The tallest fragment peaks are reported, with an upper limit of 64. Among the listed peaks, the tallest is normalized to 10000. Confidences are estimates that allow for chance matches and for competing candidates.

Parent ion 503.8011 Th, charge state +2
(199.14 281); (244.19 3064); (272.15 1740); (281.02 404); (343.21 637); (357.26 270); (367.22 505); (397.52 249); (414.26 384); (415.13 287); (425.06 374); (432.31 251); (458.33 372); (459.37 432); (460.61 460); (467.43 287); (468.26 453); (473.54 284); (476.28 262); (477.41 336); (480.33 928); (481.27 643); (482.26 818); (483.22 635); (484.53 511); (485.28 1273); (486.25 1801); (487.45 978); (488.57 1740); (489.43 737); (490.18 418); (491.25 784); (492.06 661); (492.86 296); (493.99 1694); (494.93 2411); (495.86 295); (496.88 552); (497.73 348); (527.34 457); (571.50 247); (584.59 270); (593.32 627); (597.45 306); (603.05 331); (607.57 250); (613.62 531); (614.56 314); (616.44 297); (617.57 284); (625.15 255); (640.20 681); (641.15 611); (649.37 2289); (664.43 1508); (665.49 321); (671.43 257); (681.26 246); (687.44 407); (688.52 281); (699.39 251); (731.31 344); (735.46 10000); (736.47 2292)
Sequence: (+57.02)-TIAALIYGK
Estimated confidence: 0.80
Also possible: none found
Precursor neutral mass: 1005.588 Da
Peak identities: {"244.19": "a2", "272.15": "b2", "343.21": "b3", "367.22": "y3", "414.26": "b4", "480.33": "y4", "494.93": "precursor-H2O(2+)", "527.34": "b5", "593.32": "y5", "664.43": "y6", "665.49": "y6 iso1", "735.46": "y7", "736.47": "y7 iso1"}

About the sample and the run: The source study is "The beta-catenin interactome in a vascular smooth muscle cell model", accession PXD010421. Sample: Rattus norvegicus. Sample conditions: strain: A10 (ATCC CRL-1476); material: aortic vascular smooth muscle cells; medium: high glucose DMEM with 10% fetal bovine serum; treatment: anti-beta-catenin antibody pull-down; extract: immunoprecipitate eluate. Proteins were cut into peptides with trypsin. These are CID spectra acquired on LTQ Orbitrap Elite. Fragment masses are of low resolution, good to about 0.5 m/z.